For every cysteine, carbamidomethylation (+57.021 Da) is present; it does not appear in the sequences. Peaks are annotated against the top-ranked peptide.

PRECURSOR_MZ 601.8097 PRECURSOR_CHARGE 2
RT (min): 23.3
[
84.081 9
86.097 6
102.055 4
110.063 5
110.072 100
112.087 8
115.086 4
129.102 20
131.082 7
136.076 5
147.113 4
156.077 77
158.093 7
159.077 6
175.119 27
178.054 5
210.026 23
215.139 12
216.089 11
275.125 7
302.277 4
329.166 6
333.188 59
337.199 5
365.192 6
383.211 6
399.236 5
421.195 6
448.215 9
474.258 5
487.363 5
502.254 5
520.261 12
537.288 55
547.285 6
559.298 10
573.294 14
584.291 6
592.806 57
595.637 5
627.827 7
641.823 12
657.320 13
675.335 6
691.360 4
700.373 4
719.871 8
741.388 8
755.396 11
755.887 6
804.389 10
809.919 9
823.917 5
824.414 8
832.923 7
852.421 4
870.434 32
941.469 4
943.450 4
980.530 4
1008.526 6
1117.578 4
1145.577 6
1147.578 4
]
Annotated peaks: [(175.119, "y1 +R"), (333.188, "y3 +AS"), (448.215, "y4 +D"), (547.285, "y5 +V"), (675.335, "y6 +Q"), (804.389, "y7 +E"), (537.288, "y9²⁺ +LR"), (399.236, "b3 +ELR"), (755.396, "b6 +EQV"), (870.434, "b7 +D"), (941.469, "b8 +A"), (158.093, "y1-NH3"), (329.166, "y6-H2O²⁺"), (943.450, "y8-NH3"), (852.421, "b7-H2O"), (102.055, "a1"), (215.139, "a2"), (592.806, "precursor-H2O²⁺"), (131.082, "int AS-CO"), (159.077, "int AS"), (86.097, "immonium L/I"), (112.087, "immonium R-NH3")]
Candidate peptides: {"ELREQVDASR": 0.99}
Modified residues: none
Molecular formula: C48H83N17O19
Calculated monoisotopic mass: 1201.6051 Da
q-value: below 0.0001
Order not shown by the fragments: L2-R3
Apparently also in the isolation window: KIRDFYNAHHVGAHH, 3+, precursor 601.30. Ions: y1 156.077, y4 421.195, y5 520.261, y6 657.320, b8 1008.526, b9 1145.577

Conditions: Proteolytic enzyme: trypsin. Precursors were fragmented using HCD; instrument: Q Exactive HF-X.